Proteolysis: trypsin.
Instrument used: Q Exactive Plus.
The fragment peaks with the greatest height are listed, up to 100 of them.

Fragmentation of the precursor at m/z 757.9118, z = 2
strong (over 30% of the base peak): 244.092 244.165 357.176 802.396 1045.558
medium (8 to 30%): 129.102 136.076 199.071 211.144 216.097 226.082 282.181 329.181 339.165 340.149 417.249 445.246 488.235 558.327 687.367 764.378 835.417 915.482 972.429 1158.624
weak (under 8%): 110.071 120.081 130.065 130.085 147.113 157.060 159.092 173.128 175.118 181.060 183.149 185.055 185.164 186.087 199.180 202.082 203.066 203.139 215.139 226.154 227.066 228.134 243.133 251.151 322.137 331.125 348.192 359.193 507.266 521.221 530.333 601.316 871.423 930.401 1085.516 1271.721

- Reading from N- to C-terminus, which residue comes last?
  It is lysine (K).

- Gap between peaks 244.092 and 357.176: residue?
  Observed difference: 113.084. Matching residue: leucine or isoleucine (L/I). Residue mass: 113.084.

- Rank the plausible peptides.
  NELLPLAYIEDPK [almost certain]

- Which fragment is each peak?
  147.113 y1, 244.165 y2, 359.193 y3, 488.235 y4, 601.316 y5, 764.378 y6, 835.417 y7, 1045.558 y9, 1271.721 y11, 244.092 b2, 357.176 b3, 129.102 y1-H2O, 130.085 y1-NH3, 226.154 y2-H2O, 226.082 b2-H2O, 227.066 b2-NH3, 339.165 b3-H2O, 340.149 b3-NH3, 216.097 a2, 329.181 a3, 183.149 int(LP-CO), 211.144 int(LP), 215.139 int(EL-CO), 243.133 int(EL), 282.181 int(PLA), 348.192 int(LAY), 445.246 int(PLAY), 521.221 int(YIED), 558.327 int(PLAYI), 687.367 int(PLAYIE), 136.076 immonium Y

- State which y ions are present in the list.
  y1, y2, y3, y4, y5, y6, y7, y9 and y11.

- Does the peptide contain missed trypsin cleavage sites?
  Zero.

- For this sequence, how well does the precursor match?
  With a calculated m/z of 757.9087, the error comes to +4.1 ppm.